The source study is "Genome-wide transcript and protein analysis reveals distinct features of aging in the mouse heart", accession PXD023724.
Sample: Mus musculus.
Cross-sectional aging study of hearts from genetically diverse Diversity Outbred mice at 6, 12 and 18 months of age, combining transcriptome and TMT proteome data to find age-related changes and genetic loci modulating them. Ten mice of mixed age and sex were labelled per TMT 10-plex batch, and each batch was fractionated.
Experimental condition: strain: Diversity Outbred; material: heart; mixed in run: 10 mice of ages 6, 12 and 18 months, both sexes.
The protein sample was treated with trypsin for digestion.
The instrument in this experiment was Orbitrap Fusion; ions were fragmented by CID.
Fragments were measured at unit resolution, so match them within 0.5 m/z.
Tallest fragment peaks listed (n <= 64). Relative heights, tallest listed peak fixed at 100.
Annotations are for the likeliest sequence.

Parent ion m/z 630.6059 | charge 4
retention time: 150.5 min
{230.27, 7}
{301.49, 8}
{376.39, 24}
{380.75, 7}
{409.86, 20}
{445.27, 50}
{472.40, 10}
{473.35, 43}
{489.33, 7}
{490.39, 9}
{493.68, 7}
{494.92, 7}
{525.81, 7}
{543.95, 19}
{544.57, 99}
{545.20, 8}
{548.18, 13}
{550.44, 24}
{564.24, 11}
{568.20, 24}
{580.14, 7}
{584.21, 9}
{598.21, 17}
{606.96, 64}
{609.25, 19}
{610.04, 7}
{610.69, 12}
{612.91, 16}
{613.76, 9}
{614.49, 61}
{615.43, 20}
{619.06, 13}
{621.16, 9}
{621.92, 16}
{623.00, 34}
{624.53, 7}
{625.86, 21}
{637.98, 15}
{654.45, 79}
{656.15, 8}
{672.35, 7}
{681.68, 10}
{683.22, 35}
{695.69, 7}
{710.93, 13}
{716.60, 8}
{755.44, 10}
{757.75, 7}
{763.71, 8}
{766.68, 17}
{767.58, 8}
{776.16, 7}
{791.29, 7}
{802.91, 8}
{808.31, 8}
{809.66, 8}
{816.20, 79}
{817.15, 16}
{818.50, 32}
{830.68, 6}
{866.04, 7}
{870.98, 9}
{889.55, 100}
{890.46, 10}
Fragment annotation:
| m/z | ion |
|---|---|
| 376.39 | y1+ |
| 380.75 | y4++ |
| 445.27 | y5++ or b7++ |
| 473.35 | y2+ |
| 544.57 | y12+++ or y7++ |
| 550.44 | b9++ |
| 606.96 | b10++ |
| 654.45 | y9++ |
| 710.93 | y10++ |
| 766.68 | b13++ |
| 816.20 | y12++ or b14++ |
| 818.50 | b6+ |
| 889.55 | y5+ or b7+ |
Ranking: {"[+229.1629]-PVYDGGAPIIGYVVEMRPK[+229.1629]": "confident, 99%"}
Formula: C111[13C]8H189N25[15N]2O30S; Mass error: -3.1 ppm; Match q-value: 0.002; Organism: Mus musculus; Precursor neutral mass: 2518.394 Da